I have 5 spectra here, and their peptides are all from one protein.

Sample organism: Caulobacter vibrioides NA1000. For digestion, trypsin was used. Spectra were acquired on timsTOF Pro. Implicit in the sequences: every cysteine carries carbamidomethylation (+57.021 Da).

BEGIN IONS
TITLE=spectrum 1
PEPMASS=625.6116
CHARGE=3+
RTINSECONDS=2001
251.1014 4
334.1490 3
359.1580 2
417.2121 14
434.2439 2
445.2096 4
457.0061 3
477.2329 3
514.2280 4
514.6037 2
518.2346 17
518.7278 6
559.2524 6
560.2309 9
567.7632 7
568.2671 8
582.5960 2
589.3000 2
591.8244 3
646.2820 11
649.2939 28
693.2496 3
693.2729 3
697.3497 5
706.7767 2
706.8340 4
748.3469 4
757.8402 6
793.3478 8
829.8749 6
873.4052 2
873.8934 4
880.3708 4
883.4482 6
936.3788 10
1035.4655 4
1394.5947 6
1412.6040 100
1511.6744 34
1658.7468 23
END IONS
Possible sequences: {"ESFVDYVVDKDECNR": "high, 99%"}
Peak labels:
359.16	int DKD
445.21	b4-18
477.23	int VDYV
518.23	y8^2
559.25	y9-17^2
560.23	b5-18
567.76	y9^2
568.27	y9^2+i
582.60	y14^3
649.29	b11^2
693.27	y5
829.87	y13^2
873.41	y14^2
936.38	y7
1035.47	y8
1394.59	y11-18
1412.60	y11
1511.67	y12
1658.75	y13

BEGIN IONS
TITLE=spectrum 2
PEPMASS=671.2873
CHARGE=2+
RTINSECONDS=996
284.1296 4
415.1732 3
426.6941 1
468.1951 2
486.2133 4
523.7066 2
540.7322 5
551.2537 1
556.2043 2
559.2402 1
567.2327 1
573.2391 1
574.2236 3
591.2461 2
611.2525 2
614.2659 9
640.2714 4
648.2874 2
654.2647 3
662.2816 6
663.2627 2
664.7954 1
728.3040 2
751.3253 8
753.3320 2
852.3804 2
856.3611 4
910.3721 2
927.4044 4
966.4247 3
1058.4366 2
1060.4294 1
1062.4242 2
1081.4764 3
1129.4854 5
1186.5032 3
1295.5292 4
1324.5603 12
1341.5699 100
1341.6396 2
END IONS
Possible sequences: {"GGFNNTHGAAMAGH": "high, 99%"}
Peak labels:
284.13	y3
415.17	y4
426.69	y9^2
486.21	y5
540.73	y11^2
573.24	b6-18
574.22	b6-17
591.25	b6
614.27	y7
662.28	prec-18^2
728.30	b7
751.33	y8
852.38	y9
856.36	b9
910.37	b10-17
927.40	b10
966.42	y10
1058.44	b11
1129.49	b12
1186.50	b13
1341.57	prec

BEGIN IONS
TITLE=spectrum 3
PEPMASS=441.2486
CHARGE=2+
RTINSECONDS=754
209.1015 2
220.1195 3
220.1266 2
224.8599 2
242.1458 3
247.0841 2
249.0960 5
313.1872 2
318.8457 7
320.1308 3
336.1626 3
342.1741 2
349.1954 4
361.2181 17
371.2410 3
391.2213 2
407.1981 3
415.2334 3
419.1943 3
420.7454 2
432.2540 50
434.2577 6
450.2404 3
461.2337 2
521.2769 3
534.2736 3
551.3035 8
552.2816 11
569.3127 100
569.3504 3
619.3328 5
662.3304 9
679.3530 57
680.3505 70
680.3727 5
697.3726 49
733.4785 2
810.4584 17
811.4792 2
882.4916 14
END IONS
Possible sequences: {"AIQHAVSR": "high, 99%"}
Peak labels:
209.10	int HA
313.19	b3
349.20	y6^2
361.22	y3
415.23	y4-17
432.25	y4
450.24	b4
521.28	b5
551.30	y5-18
552.28	y5-17
569.31	y5
679.35	y6-18
680.35	y6-17
697.37	y6
810.46	y7

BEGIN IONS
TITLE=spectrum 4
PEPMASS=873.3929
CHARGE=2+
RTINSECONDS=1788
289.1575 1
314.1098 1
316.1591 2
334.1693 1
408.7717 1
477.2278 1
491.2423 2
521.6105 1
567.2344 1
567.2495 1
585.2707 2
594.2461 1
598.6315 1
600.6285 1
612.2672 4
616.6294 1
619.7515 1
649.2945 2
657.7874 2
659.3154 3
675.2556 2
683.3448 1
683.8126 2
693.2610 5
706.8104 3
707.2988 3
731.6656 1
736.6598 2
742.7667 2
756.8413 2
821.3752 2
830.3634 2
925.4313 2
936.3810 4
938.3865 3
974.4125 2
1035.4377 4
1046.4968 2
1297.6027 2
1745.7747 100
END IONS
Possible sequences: {"SFVDYVVDKDECNR": "high, 99%"}
Peak labels:
289.16	y2
594.25	b5-18
612.27	b5
649.29	b11^2
675.26	y5-18
693.26	y5
706.81	y11^2
821.38	y13-17^2
925.43	b8
936.38	y7
1035.44	y8
1297.60	b11
1745.77	prec

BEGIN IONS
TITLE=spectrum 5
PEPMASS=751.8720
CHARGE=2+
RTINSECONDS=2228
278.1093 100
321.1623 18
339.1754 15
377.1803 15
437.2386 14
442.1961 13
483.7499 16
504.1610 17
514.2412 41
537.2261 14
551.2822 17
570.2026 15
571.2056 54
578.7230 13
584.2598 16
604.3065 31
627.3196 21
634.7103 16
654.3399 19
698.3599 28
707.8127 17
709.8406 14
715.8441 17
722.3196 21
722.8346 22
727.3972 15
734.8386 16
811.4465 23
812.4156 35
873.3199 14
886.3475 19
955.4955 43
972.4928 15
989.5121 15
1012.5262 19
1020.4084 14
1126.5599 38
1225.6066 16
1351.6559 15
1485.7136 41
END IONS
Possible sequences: {"YNVNGGSIAIGHPFG": "high, 99%"}
Peak labels:
278.11	b2
377.18	b3
514.24	y5
604.31	y13-18^2
627.32	y6
698.36	y7
811.45	y8
955.50	y10
972.49	b10-17
989.51	b10
1012.53	y11
1126.56	y12

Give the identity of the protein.
acetyl-CoA C-acyltransferase (CCNA_03575, A0A0H3CFB3).

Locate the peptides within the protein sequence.
GGFNNTHGAAMAGH (20-33), AIQHAVSR (34-41), ESFVDYVVDKDECNR (209-223), SFVDYVVDKDECNR (210-223), YNVNGGSIAIGHPFG (340-354).

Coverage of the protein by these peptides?
Residue count: 52 covered of 395 total (13%).